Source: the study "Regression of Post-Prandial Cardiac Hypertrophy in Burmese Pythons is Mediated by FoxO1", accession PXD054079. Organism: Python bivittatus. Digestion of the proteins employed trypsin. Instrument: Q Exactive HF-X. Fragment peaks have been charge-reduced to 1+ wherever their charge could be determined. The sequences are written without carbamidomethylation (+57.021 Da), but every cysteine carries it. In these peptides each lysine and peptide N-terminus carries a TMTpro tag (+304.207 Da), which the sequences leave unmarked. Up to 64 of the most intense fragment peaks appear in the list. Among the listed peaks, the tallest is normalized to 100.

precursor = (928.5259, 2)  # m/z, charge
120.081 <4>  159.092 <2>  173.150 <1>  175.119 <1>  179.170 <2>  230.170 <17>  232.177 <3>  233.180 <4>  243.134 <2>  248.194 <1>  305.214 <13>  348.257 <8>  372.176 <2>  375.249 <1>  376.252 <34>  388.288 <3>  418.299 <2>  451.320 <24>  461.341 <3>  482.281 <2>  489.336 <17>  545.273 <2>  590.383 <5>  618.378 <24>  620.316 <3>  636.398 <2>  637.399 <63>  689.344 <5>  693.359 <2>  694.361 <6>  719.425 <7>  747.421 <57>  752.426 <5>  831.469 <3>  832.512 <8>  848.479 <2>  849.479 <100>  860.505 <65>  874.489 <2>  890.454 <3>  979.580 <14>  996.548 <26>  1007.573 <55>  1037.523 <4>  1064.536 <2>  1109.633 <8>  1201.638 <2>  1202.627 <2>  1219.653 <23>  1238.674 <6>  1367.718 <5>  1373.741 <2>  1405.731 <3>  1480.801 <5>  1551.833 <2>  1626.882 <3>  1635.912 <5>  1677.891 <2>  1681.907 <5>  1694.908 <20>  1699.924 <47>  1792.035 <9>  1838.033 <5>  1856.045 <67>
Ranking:
  ALEELFPDWK 99%
Chemical formula: C76[13C]14H136N14[15N]4O23
Precursor mass error: -0.2 ppm
Cleavages seen: 9 of 9
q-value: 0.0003
Organism: Python bivittatus
Residues whose order the peaks leave open: none
Peak annotations:
120.08,Imm-F
159.09,Imm-W
243.13,internal LE
305.21,intact tag
348.26,a1
372.18,internal LEE
376.25,b1
451.32,y1
461.34,a2
489.34,b2
590.38,a3
618.38,b3
637.40,y2
719.43,a4
747.42,b4
752.43,y3
831.47,y4-18
832.51,a5
849.48,y4
860.51,b5
979.58,a6
996.55,y5
1007.57,b6
1109.63,y6
1201.64,b8-18
1219.65,b8
1238.67,y7
1367.72,y8
1405.73,b9
1480.80,y9
1856.05,precursor